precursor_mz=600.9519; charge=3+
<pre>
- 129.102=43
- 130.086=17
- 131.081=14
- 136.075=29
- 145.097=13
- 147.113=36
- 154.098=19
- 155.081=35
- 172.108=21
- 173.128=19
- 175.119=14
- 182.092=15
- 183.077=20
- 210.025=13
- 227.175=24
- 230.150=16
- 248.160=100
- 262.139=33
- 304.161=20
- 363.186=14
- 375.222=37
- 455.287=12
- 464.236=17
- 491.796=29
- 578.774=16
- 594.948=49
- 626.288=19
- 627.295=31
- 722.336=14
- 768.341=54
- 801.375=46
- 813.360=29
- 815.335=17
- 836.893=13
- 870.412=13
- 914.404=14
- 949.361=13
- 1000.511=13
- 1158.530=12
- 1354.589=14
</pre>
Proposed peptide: QAGTERPFTGEYTDTK (confident, 99%)
PTMs: none
Calculated mass: 1799.8326 Da
Error: +0.7 ppm
Explained intensity: 65%
Cleavages seen: 11 of 15
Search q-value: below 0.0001
Source protein: peptide-methionine (R)-S-oxide reductase (RAM_13475, A0A9R0NV87)
Protein positions: 32-47
Assignments: 147.113 [y1]; 248.160 [y2]; 363.186 [y3]; 464.236 [y4]; 627.295 [y5]; 813.360 [y7]; 914.404 [y8]; 1158.530 [y10]; 722.336 [y12²⁺]; 801.375 [y14²⁺]; 836.893 [y15²⁺]; 129.102 [y1-H2O]; 130.086 [y1-NH3]; 230.150 [y2-H2O]; 182.092 [b2-H2O]; 183.077 [b2-NH3]; 626.288 [b6-NH3]; 870.412 [b8-NH3]; 578.774 [b11-H2O²⁺]; 768.341 [b14-H2O²⁺]; 172.108 [a2]; 594.948 [p-H2O³⁺]; 136.075 [imm. Y]

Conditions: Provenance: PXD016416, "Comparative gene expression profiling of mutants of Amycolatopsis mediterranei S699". Taxonomy: Amycolatopsis mediterranei S699. Experimental condition: material: cells. The proteins underwent trypsin digestion. MS/MS acquired on Q Exactive.